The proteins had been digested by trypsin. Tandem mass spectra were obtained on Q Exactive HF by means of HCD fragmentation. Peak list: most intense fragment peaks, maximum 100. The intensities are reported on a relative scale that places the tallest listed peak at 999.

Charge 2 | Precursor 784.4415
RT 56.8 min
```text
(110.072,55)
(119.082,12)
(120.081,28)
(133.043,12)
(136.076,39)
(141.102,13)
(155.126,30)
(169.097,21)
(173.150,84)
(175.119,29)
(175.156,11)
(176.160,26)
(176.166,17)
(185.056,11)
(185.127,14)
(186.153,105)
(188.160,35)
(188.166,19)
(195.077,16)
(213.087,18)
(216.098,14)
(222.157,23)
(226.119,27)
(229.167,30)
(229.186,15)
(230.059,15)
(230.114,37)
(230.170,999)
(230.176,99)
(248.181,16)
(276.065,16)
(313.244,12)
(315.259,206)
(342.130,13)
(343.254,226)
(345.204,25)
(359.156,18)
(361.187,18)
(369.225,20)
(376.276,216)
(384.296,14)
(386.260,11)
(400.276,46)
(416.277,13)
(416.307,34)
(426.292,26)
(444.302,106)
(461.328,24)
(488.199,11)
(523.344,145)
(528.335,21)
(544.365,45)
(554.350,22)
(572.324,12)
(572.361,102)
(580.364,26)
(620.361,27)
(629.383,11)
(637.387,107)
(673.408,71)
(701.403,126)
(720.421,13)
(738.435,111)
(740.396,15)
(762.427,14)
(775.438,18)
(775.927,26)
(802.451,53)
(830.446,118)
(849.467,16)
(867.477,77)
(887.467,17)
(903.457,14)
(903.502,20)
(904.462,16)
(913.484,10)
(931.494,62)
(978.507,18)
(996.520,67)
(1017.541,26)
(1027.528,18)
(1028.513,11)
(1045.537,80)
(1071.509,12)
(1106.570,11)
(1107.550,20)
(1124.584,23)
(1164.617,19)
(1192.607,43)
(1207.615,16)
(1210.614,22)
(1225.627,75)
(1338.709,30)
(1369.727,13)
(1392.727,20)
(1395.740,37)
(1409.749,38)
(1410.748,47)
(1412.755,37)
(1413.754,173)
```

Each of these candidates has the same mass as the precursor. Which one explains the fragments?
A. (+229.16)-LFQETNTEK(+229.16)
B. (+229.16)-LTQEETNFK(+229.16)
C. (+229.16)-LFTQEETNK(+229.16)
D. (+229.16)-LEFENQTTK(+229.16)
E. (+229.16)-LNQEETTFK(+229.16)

(+229.16)-LTQEETNFK(+229.16), candidate B. The number of matched b and y ions is 5 for A, 16 for B, 6 for C, 4 for D and 6 for E.

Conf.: firm, 99%
Marked peaks: 120.081 [imm. F] | 216.098 [internal TN] | 230.114 [internal TQ] | 230.170 [intact tag] | 315.259 [a1] | 343.254 [b1] | 359.156 [internal TQE] | 376.276 [y1] | 416.307 [a2] | 426.292 [b2-H2O] | 444.302 [b2] | 488.199 [internal TQEE] | 523.344 [y2] | 544.365 [a3] | 554.350 [b3-H2O] | 572.361 [b3] | 620.361 [y3-NH3] | 637.387 [y3] | 673.408 [a4] | 701.403 [b4] | 720.421 [y4-H2O] | 738.435 [y4] | 775.438 [precursor-H2O(2+)] | 775.927 [precursor-NH3(2+)] | 802.451 [a5] | 830.446 [b5] | 849.467 [y5-H2O] | 867.477 [y5] | 903.502 [a6] | 913.484 [b6-H2O] | 931.494 [b6] | 978.507 [y6-H2O] | 996.520 [y6] | 1017.541 [a7] | 1027.528 [b7-H2O] | 1028.513 [b7-NH3] | 1045.537 [b7] | 1106.570 [y7-H2O] | 1107.550 [y7-NH3] | 1124.584 [y7] | 1164.617 [a8] | 1192.607 [b8] | 1207.615 [y8-H2O] | 1225.627 [y8]